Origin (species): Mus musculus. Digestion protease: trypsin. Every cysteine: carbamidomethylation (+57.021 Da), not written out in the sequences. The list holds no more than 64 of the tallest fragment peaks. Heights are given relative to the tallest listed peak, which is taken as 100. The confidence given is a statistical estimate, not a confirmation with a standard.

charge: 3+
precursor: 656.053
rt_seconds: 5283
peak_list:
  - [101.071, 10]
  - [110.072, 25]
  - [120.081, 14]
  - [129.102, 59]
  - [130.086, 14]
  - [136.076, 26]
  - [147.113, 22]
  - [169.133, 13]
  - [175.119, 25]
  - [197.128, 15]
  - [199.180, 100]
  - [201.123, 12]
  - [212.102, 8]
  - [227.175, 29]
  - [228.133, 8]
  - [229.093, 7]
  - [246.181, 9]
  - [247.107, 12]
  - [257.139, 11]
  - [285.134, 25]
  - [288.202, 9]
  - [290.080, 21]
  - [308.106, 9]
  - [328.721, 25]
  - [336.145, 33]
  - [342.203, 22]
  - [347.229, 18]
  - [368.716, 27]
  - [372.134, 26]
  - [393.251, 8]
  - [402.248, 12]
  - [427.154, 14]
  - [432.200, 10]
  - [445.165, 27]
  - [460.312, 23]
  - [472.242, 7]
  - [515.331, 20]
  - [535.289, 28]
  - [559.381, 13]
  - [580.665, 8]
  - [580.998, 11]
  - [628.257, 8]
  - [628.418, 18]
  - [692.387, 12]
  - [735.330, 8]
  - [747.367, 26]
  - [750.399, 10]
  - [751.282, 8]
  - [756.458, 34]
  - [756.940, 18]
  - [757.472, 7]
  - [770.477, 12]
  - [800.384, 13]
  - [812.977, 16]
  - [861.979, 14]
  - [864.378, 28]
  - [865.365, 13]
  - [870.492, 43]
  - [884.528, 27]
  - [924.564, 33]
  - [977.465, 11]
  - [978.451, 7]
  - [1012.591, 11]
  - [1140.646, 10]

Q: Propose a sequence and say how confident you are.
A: LIDLKDKQQQQLLNLR - very strong, 99%

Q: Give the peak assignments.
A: 101.07 (Imm-Q), 175.12 (y1), 199.18 (a2), 227.18 (b2), 288.20 (y2), 342.20 (b3), 402.25 (y3), 472.24 (int. DLKD), 515.33 (y4), 580.67 (y14^3), 581.00 (y14^3 iso1), 628.42 (y5), 692.39 (y11^2), 812.98 (y13^2), 861.98 (y14-17^2), 870.49 (y14^2), 884.53 (y7), 1012.59 (y8), 1140.65 (y9)